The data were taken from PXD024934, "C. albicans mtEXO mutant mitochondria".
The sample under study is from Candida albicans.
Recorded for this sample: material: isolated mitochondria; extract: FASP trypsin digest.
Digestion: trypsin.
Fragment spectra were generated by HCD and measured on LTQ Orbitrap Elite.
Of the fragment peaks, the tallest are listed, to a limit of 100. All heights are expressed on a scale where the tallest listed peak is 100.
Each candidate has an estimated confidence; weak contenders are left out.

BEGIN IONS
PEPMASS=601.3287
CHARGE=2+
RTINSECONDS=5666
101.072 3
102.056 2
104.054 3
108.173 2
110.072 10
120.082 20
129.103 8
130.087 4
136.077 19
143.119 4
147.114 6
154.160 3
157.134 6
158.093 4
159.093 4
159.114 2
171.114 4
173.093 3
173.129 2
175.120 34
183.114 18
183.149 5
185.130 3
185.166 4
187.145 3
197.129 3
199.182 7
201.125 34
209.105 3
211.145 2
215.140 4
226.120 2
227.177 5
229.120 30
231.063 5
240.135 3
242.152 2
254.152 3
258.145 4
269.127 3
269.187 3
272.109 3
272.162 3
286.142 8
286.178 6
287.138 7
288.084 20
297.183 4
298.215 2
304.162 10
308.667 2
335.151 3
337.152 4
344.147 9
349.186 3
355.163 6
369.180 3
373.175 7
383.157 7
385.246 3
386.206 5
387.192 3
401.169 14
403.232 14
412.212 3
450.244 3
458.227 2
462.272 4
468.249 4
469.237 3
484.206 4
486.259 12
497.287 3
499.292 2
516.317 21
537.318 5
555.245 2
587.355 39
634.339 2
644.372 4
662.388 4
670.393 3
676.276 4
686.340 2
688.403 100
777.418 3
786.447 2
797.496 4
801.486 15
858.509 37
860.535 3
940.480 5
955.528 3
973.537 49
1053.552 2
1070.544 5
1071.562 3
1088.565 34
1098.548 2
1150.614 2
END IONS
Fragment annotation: 175.120 y_1 +R, 304.162 y_2 +E, 403.232 y_3 +V, 516.317 y_4 +L, 587.355 y_5 +A, 688.403 y_6 +T, 801.486 y_7 +L, 858.509 y_8 +G, 973.537 y_9 +D, 1088.565 y_10 +D, 229.120 b_2 +LD, 344.147 b_3 +D, 401.169 b_4 +G, 686.340 b_7 +LTA, 158.093 y_1-NH3, 287.138 y_2-NH3, 386.206 y_3-NH3, 499.292 y_4-NH3, 670.393 y_6-H2O, 955.528 y_9-H2O, 1070.544 y_10-H2O, 383.157 b_4-H2O, 201.125 a_2, 373.175 a_4, 143.119 internal-GL-CO, 157.134 internal-AL-CO, 171.114 internal-GL, 173.093 internal-TA, 185.130 internal-AL, 187.145 internal-LT-CO, 197.129 internal-LT-H2O, 215.140 internal-LT, 231.063 internal-DD, 254.152 internal-GLT-H2O, 272.162 internal-GLT, 286.142 internal-DGL, 286.178 internal-LTA, 288.084 internal-DDG, 385.246 internal-TALV, 387.192 internal-DGLT, 102.056 Imm-E
Candidate peptides: {"LDDGLTALVER": "very high, 99%"}
Modifications: none
Monoisotopic mass: 1200.6350 Da
Explained intensity: 68%
Bonds covered: 10 of 10
Order not shown by the fragments: none
Likely also present: HALQTTPLYDSLLSSR (3+, m/z 601.32): 209.105 b_2, 349.186 y_3, 462.272 y_4, 662.388 y_6, 777.418 y_7, 940.480 y_8, 1150.614 y_10